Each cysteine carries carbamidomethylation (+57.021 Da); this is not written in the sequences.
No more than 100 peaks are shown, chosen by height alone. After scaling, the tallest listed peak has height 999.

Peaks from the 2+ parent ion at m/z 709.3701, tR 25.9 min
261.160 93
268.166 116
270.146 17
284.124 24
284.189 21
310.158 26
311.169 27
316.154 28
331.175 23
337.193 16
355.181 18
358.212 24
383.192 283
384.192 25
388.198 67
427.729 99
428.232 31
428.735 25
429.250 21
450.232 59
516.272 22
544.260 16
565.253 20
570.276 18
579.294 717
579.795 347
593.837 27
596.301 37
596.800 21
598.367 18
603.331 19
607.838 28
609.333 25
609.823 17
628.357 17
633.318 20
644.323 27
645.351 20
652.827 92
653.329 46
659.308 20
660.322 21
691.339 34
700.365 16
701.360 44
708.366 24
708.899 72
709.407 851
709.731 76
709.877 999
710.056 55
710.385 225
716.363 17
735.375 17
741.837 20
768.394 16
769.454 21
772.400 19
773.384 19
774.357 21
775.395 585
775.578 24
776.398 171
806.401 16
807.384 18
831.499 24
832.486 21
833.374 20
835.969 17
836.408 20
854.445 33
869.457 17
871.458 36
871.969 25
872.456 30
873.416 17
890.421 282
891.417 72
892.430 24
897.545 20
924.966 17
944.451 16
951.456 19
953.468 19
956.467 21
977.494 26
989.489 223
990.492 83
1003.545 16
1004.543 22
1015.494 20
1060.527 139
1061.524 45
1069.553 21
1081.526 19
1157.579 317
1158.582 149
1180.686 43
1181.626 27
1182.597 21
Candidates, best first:
1. IFPAVDPLDSTSR	very strong
Calculated mass: 1416.7249 Da | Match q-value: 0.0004 | Termini: one end was not made by the enzyme | Order not shown by the fragments: P7-L8, S10-R13
Ions assigned: y11²⁺ (579.294), y7 (775.395), y11²⁺ isotope (579.795), y11 (1157.579), internal PAVD (383.192), y8 (890.421), y9 (989.489), y7 isotope (776.398), y11 isotope (1158.582), y10 (1060.527), internal PAV (268.166), b2 (261.160), y12²⁺ (652.827), y9 isotope (990.492), y8 isotope (891.417), y7²⁺ (388.198), y4 (450.232), y12²⁺ isotope (653.329), y10 isotope (1061.524), internal PAVD isotope (384.192), b3 (358.212), b4 (429.250), y5 (565.253), prec-H2O²⁺ (700.365)

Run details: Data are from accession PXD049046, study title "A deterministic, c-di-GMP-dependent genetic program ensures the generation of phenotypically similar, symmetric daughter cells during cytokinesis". The sample is from Myxococcus xanthus. Experimental condition: material: cells; treatment: biotin 100 µM and cephalexin 35 µg/ml; time: 4 h; medium: 1% CTT liquid medium; extract: streptavidin enrichment of biotinylated proteins, on-bead tryptic digest. Proteins were cut into peptides with trypsin. The measurements used Orbitrap Exploris 480 as the mass spectrometer and HCD for fragmentation.